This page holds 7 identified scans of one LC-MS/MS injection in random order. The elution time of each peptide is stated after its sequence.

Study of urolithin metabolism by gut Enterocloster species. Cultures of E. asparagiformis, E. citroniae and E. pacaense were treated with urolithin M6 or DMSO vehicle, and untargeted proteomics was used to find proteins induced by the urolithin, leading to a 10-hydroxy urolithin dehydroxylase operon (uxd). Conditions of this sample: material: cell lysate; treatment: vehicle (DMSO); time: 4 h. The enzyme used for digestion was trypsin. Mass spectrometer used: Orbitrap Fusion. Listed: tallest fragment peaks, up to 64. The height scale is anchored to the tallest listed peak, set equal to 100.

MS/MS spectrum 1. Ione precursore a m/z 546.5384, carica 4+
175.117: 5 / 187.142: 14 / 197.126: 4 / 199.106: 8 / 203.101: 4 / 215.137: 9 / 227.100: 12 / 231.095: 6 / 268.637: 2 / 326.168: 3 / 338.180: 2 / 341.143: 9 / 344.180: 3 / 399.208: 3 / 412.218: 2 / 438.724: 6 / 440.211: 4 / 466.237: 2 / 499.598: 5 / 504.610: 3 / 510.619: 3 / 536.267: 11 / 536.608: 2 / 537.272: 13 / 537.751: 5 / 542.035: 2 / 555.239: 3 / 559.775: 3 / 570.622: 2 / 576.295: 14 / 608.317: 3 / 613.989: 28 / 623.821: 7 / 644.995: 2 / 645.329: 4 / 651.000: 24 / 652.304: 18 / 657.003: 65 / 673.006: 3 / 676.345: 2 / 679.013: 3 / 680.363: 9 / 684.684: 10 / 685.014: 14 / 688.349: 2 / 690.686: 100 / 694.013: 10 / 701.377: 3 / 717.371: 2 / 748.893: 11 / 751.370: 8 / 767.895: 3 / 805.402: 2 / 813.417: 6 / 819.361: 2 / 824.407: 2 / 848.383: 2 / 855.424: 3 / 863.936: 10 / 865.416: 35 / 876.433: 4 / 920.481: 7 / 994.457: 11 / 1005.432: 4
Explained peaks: y1+ +R (175.12), y3+ +HS (399.21), y4+ +H (536.27), y4++ (268.64), y7+ +PKD (876.43), y7++ (438.72), y9++ +QN (559.78), y10++ +K (623.82), y11++ +L (680.36), y12++ +H (748.89), y12+++ (499.60), y13++ +E (813.42), y14++ +T (863.94), y14+++ (576.30), y15++ +L (920.48), y15+++ (613.99), y16+++ +E (657.00), y17+++ +T (690.69), b2+ +IT (215.14), b3+ +E (344.18), b7+ (824.41), y14-NH3++ (855.42), b2-H2O+ (197.13), b3-H2O+ (326.17), a2+ (187.14), parent-H2O++++ (542.04), int. TE-CO (203.10), int. TE (231.10)
Rank 1: ITELTEHLKQNPKDHHSR, probability 99%
Recorded at 42.3 min

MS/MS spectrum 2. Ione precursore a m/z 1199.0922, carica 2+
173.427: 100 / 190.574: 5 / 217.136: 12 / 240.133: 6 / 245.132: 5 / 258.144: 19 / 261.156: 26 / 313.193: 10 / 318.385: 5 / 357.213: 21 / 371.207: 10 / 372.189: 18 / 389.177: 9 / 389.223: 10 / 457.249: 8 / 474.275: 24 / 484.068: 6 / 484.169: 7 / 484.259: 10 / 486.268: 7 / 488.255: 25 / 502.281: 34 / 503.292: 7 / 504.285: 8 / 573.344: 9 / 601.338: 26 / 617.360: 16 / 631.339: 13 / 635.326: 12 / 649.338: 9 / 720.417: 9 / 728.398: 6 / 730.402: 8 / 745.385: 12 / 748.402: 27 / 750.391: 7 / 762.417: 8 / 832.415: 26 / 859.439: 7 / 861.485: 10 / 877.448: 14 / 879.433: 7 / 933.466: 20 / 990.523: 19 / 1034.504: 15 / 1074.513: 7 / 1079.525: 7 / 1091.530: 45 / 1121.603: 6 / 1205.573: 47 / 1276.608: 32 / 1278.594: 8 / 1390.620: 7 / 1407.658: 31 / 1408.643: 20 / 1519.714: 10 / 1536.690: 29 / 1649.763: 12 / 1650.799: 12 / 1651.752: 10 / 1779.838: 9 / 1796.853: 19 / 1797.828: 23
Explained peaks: y2+ +NK (261.16), y5+ +EIQ (631.34), y6+ +N (745.39), y7+ +S (832.42), y8+ +T (933.47), y9+ +T (1034.50), y10+ +G (1091.53), y11+ +N (1205.57), y12+ +A (1276.61), y13+ +M (1407.66), y14+ +E (1536.69), y15+ +L (1649.76), y16+ +F (1796.85), b2+ +MI (245.13), b6+ (601.34), b7+ +F (748.40), b8+ +L (861.49), b9+ +E (990.52), y3-NH3+ (372.19), y10-NH3+ (1074.51), y13-NH3+ (1390.62), y16-NH3+ (1779.84), b5-H2O+ (484.26), b7-H2O+ (730.40), a2+ (217.14), a6+ (573.34), int. ISG-H2O (240.13), int. ISG (258.14), int. SGLV (357.21)
Rank 1: MISGLVFLEMANGTTSNEIQNK, probability 99%
Recorded at 138.6 min

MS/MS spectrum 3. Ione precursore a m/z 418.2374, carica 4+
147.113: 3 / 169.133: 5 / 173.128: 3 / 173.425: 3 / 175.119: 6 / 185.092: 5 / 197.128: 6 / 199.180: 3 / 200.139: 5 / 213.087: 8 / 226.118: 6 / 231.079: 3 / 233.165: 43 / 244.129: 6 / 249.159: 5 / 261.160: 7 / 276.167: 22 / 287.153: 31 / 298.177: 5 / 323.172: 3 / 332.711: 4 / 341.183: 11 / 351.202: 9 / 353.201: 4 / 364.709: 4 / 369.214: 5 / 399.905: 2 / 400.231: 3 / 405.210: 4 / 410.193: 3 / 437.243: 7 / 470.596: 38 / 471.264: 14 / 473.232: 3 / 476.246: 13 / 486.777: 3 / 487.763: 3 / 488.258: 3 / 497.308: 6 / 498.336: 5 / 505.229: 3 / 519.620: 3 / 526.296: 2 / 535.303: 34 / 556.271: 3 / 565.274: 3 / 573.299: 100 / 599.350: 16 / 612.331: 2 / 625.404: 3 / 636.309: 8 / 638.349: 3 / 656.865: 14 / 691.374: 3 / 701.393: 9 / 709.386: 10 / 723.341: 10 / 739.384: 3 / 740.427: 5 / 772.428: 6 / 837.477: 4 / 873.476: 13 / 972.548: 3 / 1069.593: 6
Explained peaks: y1+ +R (175.12), y2+ +T (276.17), y3+ +E (405.21), y4+ +A (476.25), y5+ +P (573.30), y5++ (287.15), y6+ +K (701.39), y6++ (351.20), y7+ +A (772.43), y8+ +T (873.48), y8++ (437.24), y9+ +V (972.55), y9++ (486.78), y10+ +P (1069.59), y10++ (535.30), y11++ +K (599.35), y11+++ (399.91), y12++ +D (656.87), y13+++ +P (470.60), y13++++ (353.20), y14+++ +F (519.62), b2+ +IF (261.16), y5-NH3+ (556.27), y10-H2O++ (526.30), b6-NH3++ (341.18), a2+ (233.17), int. PV-CO (169.13), int. PD-CO (185.09), int. PV (197.13), int. AK (200.14), int. PD (213.09), int. DK (244.13), int. PVT (298.18), int. PVTA (369.21), int. PVTAK (497.31), int. PDKPVT (638.35)
Rank 1: IFPDKPVTAKPAETR, probability 99%
Recorded at 51.1 min

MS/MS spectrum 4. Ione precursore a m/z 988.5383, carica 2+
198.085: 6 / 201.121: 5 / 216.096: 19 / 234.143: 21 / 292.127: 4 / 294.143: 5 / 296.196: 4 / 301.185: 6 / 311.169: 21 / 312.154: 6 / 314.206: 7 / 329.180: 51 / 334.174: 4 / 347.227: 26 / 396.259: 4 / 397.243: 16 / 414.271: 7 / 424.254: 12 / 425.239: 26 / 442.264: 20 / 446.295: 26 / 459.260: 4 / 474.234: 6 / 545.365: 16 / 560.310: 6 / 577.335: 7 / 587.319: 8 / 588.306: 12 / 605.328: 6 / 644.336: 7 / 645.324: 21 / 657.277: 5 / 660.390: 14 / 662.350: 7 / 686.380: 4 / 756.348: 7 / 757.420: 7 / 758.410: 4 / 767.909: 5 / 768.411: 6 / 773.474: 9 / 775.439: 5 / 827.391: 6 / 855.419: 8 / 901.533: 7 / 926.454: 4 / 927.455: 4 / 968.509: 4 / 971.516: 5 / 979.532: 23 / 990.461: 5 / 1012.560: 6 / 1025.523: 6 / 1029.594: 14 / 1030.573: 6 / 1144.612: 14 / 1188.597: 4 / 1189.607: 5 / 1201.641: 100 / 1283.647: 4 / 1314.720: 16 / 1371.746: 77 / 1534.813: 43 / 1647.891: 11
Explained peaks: y2+ +SK (234.14), y3+ +L (347.23), y4+ +V (446.30), y5+ +V (545.37), y6+ +D (660.39), y7+ +L (773.47), y8+ +Q (901.53), y9+ +Q (1029.59), y10+ +D (1144.61), y11+ +G (1201.64), y12+ +I (1314.72), y13+ +G (1371.75), y13++ (686.38), y14+ +Y (1534.81), y14++ (767.91), y15+ +L (1647.89), b2+ +QS (216.10), b3+ +L (329.18), b4+ +L (442.26), b5+ +Y (605.33), b6+ +G (662.35), b7+ +I (775.44), y9-NH3+ (1012.56), b2-H2O+ (198.09), b3-H2O+ (311.17), b3-NH3+ (312.15), b4-H2O+ (424.25), b4-NH3+ (425.24), b5-H2O+ (587.32), b5-NH3+ (588.31), b6-H2O+ (644.34), b6-NH3+ (645.32), b7-H2O+ (757.42), b7-NH3+ (758.41), a3+ (301.19), a4+ (414.27), a5+ (577.34), parent-H2O++ (979.53), int. SL (201.12), int. SLL-H2O (296.20), int. SLL (314.21), int. LYG (334.17), y14++ M+1 (768.41)
Rank 1: QSLLYGIGDQQLDVVLSK, probability 99%
Recorded at 130.2 min

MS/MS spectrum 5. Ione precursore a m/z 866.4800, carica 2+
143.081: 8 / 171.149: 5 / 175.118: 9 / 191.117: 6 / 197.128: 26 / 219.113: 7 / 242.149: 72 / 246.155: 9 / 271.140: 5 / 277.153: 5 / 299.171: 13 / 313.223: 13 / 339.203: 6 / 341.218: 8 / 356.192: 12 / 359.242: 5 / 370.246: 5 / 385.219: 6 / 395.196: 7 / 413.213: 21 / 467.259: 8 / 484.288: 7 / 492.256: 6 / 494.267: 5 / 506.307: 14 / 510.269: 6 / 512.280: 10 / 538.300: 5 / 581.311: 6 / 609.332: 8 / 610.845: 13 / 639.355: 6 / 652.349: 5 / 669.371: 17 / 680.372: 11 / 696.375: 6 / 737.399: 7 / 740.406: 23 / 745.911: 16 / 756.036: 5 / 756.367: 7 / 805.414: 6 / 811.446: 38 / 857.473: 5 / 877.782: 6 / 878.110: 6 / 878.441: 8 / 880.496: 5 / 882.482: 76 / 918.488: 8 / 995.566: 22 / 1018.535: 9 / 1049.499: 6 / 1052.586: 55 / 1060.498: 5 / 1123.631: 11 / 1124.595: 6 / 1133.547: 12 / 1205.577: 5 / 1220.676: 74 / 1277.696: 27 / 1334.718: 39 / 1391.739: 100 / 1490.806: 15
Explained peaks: y1+ +R (175.12), y2+ +A (246.16), y3+ +L (359.24), y4+ +F (506.31), y5+ +Y (669.37), y6+ +A (740.41), y7+ +A (811.45), y8+ +A (882.48), y9+ +L (995.57), y10+ +G (1052.59), y11+ +A (1123.63), y12+ +P (1220.68), y12++ (610.85), y13+ +G (1277.70), y13++ (639.36), y14+ +G (1334.72), y15+ +G (1391.74), y15++ (696.38), y16+ +V (1490.81), y16++ (745.91), b2+ +AA (143.08), b3+ +V (242.15), b4+ +V (341.22), b7+ +GGG (512.28), b8+ +P (609.33), b9+ +A (680.37), b10+ +G (737.40), y5-NH3+ (652.35), b7-H2O+ (494.27), a4+ (313.22), a7+ (484.29), parent-H2O++ (857.47), int. VGGG (271.14), int. PAGL (339.20)
Rank 1: AAVVGGGPAGLAAAYFLAR, probability 99%
Recorded at 135.0 min

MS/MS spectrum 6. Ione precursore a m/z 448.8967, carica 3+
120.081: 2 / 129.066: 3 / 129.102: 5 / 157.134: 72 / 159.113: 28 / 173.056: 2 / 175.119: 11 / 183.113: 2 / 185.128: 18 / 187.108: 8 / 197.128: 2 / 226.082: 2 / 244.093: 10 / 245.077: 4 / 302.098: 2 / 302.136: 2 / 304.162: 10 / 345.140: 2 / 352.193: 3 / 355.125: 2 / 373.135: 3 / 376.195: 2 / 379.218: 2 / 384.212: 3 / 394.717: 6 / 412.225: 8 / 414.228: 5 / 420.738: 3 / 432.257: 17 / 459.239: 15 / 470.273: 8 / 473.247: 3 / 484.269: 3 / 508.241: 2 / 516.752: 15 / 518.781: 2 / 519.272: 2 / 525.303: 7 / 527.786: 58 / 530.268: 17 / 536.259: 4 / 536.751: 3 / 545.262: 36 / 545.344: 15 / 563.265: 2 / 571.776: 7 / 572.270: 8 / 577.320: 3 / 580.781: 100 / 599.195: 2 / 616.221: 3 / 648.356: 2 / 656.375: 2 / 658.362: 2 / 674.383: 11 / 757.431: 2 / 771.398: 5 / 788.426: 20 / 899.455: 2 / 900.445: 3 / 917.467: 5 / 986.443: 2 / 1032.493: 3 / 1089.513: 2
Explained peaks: y1+ +R (175.12), y2+ +E (304.16), y3+ +K (432.26), y4+ +I (545.34), y5+ +E (674.38), y6+ +N (788.43), y6++ (394.72), y7+ +E (917.47), y7++ (459.24), y8+ +D (1032.49), y8++ (516.75), y9+ +G (1089.51), y9++ (545.26), y10++ +A (580.78), b2+ +AI (185.13), y5-H2O+ (656.38), y6-NH3+ (771.40), y7-H2O+ (899.46), y7-NH3+ (900.45), y8-NH3++ (508.24), y9-H2O++ (536.26), y9-NH3++ (536.75), y10-H2O++ (571.78), y10-NH3++ (572.27), a2+ (157.13), int. AG (129.07), int. GD (173.06), int. EN-H2O (226.08), int. EN (244.09), int. DE (245.08), int. GDE (302.10), int. ENE-H2O (355.13), int. ENE (373.14)
Rank 1: AIAGDENEIKER, probability 99%
Recorded at 42.8 min

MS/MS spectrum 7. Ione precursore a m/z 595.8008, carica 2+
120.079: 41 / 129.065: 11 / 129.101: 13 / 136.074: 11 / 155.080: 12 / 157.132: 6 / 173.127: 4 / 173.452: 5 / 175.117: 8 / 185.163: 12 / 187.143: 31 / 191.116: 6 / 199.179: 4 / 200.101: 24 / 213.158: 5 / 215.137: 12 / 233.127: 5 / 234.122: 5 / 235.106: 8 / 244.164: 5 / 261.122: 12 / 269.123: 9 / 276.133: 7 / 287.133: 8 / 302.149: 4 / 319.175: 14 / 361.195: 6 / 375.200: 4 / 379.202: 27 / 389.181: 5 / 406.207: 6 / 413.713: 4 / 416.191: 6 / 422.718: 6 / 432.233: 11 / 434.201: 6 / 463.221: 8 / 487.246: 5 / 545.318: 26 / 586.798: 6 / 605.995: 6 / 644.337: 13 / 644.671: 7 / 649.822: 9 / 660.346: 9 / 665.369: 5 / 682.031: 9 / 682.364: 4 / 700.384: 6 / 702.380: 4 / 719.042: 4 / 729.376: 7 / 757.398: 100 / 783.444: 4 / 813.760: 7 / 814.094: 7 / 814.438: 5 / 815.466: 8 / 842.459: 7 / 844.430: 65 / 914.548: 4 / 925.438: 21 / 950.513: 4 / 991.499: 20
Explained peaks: y1+ +R (175.12), y2+ +W (361.20), y3+ +A (432.23), y4+ +I (545.32), y5+ +D (660.35), y6+ +P (757.40), y6++ (379.20), y7+ +S (844.43), y7++ (422.72), y8+ +F (991.50), b2+ +AG (129.07), b3+ +A (200.10), b5+ +FS (434.20), y7-H2O++ (413.71), y8-H2O++ (487.25), b5-H2O+ (416.19), a5+ (406.21), parent-H2O++ (586.80), int. FS (235.11), int. GAF (276.13), immonium F (120.08)
Rank 1: AGAFSPDIAWR, probability 99%
Recorded at 101.5 min